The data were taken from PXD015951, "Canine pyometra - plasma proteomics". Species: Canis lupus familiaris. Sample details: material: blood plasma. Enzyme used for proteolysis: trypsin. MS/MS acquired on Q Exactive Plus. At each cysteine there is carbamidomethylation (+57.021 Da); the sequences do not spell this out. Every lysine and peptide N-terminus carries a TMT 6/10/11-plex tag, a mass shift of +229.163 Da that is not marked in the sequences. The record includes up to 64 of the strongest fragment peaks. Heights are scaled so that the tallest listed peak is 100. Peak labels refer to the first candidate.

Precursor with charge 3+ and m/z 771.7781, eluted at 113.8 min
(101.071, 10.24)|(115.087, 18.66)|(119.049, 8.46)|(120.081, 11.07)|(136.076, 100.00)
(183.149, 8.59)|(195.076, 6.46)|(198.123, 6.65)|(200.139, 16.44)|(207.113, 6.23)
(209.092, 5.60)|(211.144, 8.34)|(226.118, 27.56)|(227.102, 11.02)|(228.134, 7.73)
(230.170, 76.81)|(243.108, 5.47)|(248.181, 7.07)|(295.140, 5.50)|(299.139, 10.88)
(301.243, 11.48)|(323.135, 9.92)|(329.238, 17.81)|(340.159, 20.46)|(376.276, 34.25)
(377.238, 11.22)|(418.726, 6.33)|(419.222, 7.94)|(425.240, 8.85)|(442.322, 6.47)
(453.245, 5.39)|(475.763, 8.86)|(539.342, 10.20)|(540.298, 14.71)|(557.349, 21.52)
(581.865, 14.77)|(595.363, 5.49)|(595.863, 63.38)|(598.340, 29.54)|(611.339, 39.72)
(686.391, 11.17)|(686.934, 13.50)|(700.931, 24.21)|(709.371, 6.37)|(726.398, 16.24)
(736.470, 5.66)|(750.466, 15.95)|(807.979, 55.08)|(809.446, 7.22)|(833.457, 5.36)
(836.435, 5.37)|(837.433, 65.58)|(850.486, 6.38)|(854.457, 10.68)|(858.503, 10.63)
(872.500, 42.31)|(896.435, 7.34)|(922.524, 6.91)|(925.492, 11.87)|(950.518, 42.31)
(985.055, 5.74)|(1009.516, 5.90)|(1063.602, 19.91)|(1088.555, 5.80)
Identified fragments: 230.170 -> whole tag | 595.863 -> b6 2+ | 807.979 -> b10 2+ | 872.500 -> b11 2+ | 700.931 -> b8 2+ | 557.349 -> b3 | 340.159 -> internal PQN | 329.238 -> b1 | 750.466 -> b9 2+ | 301.243 -> a1 | 686.391 -> b4 | 120.081 -> immonium F | 101.071 -> immonium Q | 539.342 -> b3-H2O | 425.240 -> internal PLVD | 896.435 -> y8-NH3 | 442.322 -> b2 | 1009.516 -> y9-NH3 | 985.055 -> b13 2+ | 453.245 -> internal PQNL | 833.457 -> b5
Peptide call: VLDEFKPLVDEPQNLV
P(correct): 99%
Calculated mass: 2312.3033 Da; Bonds covered: 11 of 15; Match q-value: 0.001; Precursor neutral mass: 2312.312 Da; Specificity: one end was not made by the enzyme